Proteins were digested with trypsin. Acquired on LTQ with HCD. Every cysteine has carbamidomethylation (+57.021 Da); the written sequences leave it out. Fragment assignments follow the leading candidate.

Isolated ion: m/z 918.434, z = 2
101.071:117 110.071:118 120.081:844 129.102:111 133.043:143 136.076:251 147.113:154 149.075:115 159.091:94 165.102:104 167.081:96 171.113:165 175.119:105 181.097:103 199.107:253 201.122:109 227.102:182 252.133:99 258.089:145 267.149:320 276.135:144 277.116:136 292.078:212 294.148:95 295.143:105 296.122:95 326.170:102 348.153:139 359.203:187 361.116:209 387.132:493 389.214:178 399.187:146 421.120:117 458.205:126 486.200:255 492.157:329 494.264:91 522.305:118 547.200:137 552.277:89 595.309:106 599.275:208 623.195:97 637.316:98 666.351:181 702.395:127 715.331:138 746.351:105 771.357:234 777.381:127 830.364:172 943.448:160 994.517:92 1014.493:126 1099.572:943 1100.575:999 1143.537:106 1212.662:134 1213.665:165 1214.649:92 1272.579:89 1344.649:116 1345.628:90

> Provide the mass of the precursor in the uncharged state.
Multiplying (m/z − 1.00728) by 2 gives a neutral mass of 1834.853 Da.

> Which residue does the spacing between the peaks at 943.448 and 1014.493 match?
Spacing 71.045 -> alanine (A), residue mass 71.037.

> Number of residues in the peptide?
15 residues long.

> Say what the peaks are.
y1 +K	147.11
y3 +NQ	389.21
y4 +Y	552.28
y5 +Y	715.33
y6 +D	830.36
y7 +I	943.45
y8 +A	1014.49
y9 +E	1143.54
y10 +E	1272.58
y13^2+ +PTA	771.36
b2 +FF	295.14
y1-H2O	129.10
a2	267.15
internal PTAE	399.19
immonium Q	101.07
immonium F	120.08
immonium Y	136.08

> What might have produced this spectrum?
#1 FFPTAEEAIDYYNQK (prob. 0.90)

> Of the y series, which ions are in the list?
y1, y3, y4, y5, y6, y7, y8, y9, y10 and y13.

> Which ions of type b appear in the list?
b2.

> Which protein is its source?
Phosphatidylinositol 3,4,5-trisphosphate 3-phosphatase and protein-tyrosine-phosphatase PTEN2B (PTEN2B, Q8H106), residues 327 to 341; the same sequence is also encoded elsewhere (other genes: 3).